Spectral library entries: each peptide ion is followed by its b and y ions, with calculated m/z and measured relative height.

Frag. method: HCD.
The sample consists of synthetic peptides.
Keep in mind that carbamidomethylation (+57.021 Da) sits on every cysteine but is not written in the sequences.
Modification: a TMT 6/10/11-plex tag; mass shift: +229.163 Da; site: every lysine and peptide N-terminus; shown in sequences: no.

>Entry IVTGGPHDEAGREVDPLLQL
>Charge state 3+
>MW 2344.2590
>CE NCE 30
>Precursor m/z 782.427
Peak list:
1) [132.10,2] [y1]
2) [260.16,16] [y2]
3) [343.25,12] [b1]
4) [373.24,5] [y3]
5) [442.32,4] [b2]
6) [446.27,4] [b7 2+]
7) [503.78,7] [b8 2+]
8) [543.37,2] [b3]
9) [568.30,6] [b9 2+]
10) [583.38,6] [y5]
11) [600.39,2] [b4]
12) [603.82,3] [b10 2+]
13) [657.41,7] [b5]
14) [710.38,3] [b12 2+]
15) [774.90,5] [b13 2+]
16) [824.44,10] [b14 2+]
17) [873.44,5] [y16 2+]
18) [881.95,100] [b15 2+]
19) [930.48,12] [b16 2+]
20) [987.02,74] [b17 2+]
21) [1006.55,4] [b8]
22) [1043.56,50] [b18 2+]
23) [1107.59,2] [b19 2+]
24) [1210.68,2] [y11]

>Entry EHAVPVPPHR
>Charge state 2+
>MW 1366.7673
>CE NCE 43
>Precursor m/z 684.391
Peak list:
1) [175.12,72] [y1]
2) [359.21,70] [b1]
3) [409.23,9] [y3]
4) [496.27,87] [b2]
5) [506.28,71] [y4]
6) [567.31,100] [b3]
7) [666.38,78] [b4]
8) [702.40,68] [y6]
9) [763.43,11] [b5]
10) [801.47,18] [y7]
11) [862.50,10] [b6]
12) [872.51,18] [y8]
13) [1009.57,24] [y9]

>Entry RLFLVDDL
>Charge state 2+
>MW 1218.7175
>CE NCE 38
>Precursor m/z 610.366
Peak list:
1) [132.10,9] [y1]
2) [247.13,11] [y2]
3) [362.16,2] [y3]
4) [380.26,19] [b4 2+]
5) [386.27,5] [b1]
6) [429.79,17] [b5 2+]
7) [487.31,100] [b6 2+]
8) [499.36,1] [b2]
9) [544.82,98] [b7 2+]
10) [646.42,5] [b3]
11) [759.51,12] [b4]
12) [858.58,6] [b5]
13) [973.60,6] [b6]
14) [1088.63,5] [b7]

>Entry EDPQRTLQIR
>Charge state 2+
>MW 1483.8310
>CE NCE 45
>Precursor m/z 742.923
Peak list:
1) [175.12,78] [y1]
2) [288.20,9] [y2]
3) [359.21,25] [b1]
4) [393.75,3] [y6 2+]
5) [416.26,6] [y3]
6) [428.23,2] [b5 2+]
7) [457.78,3] [y7 2+]
8) [474.24,100] [b2]
9) [478.75,2] [b6 2+]
10) [506.31,66] [y8 2+]
11) [529.35,10] [y4]
12) [535.30,3] [b7 2+]
13) [571.29,4] [b3]
14) [599.32,3] [b8 2+]
15) [630.39,19] [y5]
16) [699.35,9] [b4]
17) [1011.61,8] [y8]
18) [1069.58,2] [b7]

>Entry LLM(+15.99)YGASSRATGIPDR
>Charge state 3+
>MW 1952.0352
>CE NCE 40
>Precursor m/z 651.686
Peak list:
1) [175.12,100] [y1]
2) [290.15,2] [y2]
3) [343.25,33] [b1]
4) [387.20,21] [y3]
5) [443.25,7] [y8 2+]
6) [456.34,23] [b2]
7) [486.76,7] [y9 2+]
8) [500.28,3] [y4]
9) [530.28,2] [y10 2+]
10) [557.30,14] [y5]
11) [565.80,3] [y11 2+]
12) [594.31,6] [y12 2+]
13) [603.37,7] [b3]
14) [658.35,15] [y6]
15) [675.84,10] [y13 2+]
16) [727.39,4] [b12 2+]
17) [729.39,22] [y7]
18) [766.44,1] [b4]
19) [783.93,2] [b13 2+]
20) [823.46,4] [b5]
21) [889.97,2] [b15 2+]
22) [894.50,2] [b6]
23) [1187.61,2] [y12]

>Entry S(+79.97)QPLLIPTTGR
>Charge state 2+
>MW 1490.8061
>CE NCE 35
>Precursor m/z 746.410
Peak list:
1) [175.12,29] [y1]
2) [232.14,9] [y2]
3) [333.19,7] [y3]
4) [397.17,46] [b1]
5) [434.24,4] [y4]
6) [484.30,3] [y9 2+]
7) [525.23,11] [b2]
8) [531.29,100] [y5]
9) [622.28,1] [b3]
10) [644.37,27] [y6]
11) [735.36,11] [b4]
12) [757.46,18] [y7]
13) [848.45,17] [b5]
14) [870.54,6] [y8]
15) [961.53,16] [b6]
16) [967.59,67] [y9]
17) [1095.65,20] [y10]

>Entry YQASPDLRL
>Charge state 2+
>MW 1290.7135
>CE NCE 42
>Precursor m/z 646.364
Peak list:
1) [132.10,1] [y1]
2) [288.20,100] [y2]
3) [393.23,26] [b1]
4) [401.29,91] [y3]
5) [521.29,25] [b2]
6) [580.82,1] [b8 2+]
7) [592.33,19] [b3]
8) [613.37,2] [y5]
9) [679.36,18] [b4]
10) [700.40,2] [y6]
11) [771.44,2] [y7]
12) [891.44,27] [b6]
13) [899.49,3] [y8]
14) [1004.53,2] [b7]